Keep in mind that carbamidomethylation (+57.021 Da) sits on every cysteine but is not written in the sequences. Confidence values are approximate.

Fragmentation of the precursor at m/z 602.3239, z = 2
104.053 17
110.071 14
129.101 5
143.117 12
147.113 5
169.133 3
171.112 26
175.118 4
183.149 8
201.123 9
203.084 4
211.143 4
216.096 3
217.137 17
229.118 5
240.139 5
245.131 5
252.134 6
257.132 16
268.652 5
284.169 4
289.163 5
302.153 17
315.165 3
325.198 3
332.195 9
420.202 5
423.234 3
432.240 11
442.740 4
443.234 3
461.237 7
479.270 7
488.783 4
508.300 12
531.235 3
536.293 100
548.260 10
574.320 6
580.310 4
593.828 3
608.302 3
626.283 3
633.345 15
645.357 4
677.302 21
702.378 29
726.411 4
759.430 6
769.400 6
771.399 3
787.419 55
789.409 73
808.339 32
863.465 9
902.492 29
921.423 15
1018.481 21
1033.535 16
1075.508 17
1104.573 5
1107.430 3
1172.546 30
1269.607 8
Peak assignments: 104.05 -> imm M; 129.10 -> y1-H2O; 143.12 -> a2; 147.11 -> y1; 171.11 -> b2; 201.12 -> y2-NH3; 216.10 -> internal-SGA; 302.15 -> b3; 315.17 -> y3-NH3; 332.20 -> y3; 443.23 -> y9-NH3^2; 461.24 -> y4; 574.32 -> y5; 645.36 -> y6; 702.38 -> y7; 771.40 -> y8-H2O; 789.41 -> y8; 902.49 -> y9; 1033.54 -> y10; 1104.57 -> y11
Candidates:
- VAMLSGALENAK | 0.99
Elemental formula: C51H90N14O17S; Monoisotopic mass: 1202.6329 Da; Explained intensity: 35%; Bond coverage: 10 of 11; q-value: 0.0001; Neutral mass: 1202.633 Da; Residues whose order the peaks leave open: N10-A11

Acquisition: Proteins were digested with trypsin. The spectra were recorded on Orbitrap Fusion Lumos.